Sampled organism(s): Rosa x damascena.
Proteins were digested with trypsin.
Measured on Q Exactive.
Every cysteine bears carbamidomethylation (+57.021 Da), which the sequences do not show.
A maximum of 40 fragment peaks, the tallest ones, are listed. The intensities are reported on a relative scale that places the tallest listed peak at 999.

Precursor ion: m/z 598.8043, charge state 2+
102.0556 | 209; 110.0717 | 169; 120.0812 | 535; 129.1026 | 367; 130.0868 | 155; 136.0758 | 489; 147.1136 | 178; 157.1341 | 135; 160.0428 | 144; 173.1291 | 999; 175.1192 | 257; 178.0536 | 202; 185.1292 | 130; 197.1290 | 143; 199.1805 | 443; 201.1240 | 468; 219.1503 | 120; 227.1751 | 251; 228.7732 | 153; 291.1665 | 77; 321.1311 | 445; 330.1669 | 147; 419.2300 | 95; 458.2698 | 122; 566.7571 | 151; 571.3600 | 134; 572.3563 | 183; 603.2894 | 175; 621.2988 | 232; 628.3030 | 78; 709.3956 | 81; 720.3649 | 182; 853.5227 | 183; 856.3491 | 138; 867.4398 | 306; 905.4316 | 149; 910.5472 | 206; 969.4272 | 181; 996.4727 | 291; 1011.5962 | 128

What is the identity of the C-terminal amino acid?
Lysine, i.e. K.

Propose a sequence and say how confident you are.
SLEFVW[Oxidation]QGSK, 0.90

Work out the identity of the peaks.
147.1136: y1; 291.1665: y3; 419.2300: y4; 621.2988: y5; 720.3649: y6; 867.4398: y7; 996.4727: y8; 201.1240: b2; 330.1669: b3; 129.1026: y1-H2O; 130.0868: y1-NH3; 603.2894: y5-H2O; 173.1291: a2; 102.0556: imm E; 120.0812: imm F

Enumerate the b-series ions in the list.
b2 and b3.

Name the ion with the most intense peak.
The peak at m/z 173.1291 is assigned to a2, which represents the first 2 residues (SL), charge 1+, minus CO.